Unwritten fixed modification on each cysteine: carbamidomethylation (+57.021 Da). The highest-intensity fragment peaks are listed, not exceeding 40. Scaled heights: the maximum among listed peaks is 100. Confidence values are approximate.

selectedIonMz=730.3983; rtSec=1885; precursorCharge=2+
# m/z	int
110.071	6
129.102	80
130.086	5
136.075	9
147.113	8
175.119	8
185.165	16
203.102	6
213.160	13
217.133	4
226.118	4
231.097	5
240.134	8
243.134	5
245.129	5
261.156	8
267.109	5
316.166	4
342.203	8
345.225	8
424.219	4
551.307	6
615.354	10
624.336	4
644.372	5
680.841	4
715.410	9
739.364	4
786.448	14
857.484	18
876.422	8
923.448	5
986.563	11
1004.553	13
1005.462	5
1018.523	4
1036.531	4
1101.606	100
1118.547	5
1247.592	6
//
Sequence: TEKPFAAAAVEGIR
ID confidence: confident
Also possible: n/a
Modifications: none
Chemical formula: C65H106N18O20
Calculated mass: 1458.7831 Da
Precursor error: -0.7 ppm
Explained intensity: 48%
Bonds covered: 9 of 13
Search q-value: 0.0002
Specificity: one end was not made by the enzyme
Order not fixed by the main ion series: T1-E2, A9-E11, G12-I13
Ions assigned: y1 at 175.12 | a2 at 203.10 | internal PF-CO at 217.13 | b2 at 231.10 | internal PF at 245.13 | internal PFA at 316.17 | y3 at 345.23 | y11 2+ at 551.31 | y12 2+ at 615.35 | y6 at 644.37 | y7 at 715.41 | y8 at 786.45 | y9 at 857.48 | y10 at 1004.55 | y11 at 1101.61

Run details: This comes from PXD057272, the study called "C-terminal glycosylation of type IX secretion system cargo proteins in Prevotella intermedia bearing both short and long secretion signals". Species of origin: Prevotella intermedia ATCC 25611 = DSM 20706. Sample conditions: strain: ATCC 25611; medium: brain-heart infusion and tryptic soy broth with hemin, vitamin K and cysteine; time: 24 h growth. The digesting enzyme was trypsin. These spectra were measured on Orbitrap Fusion Lumos.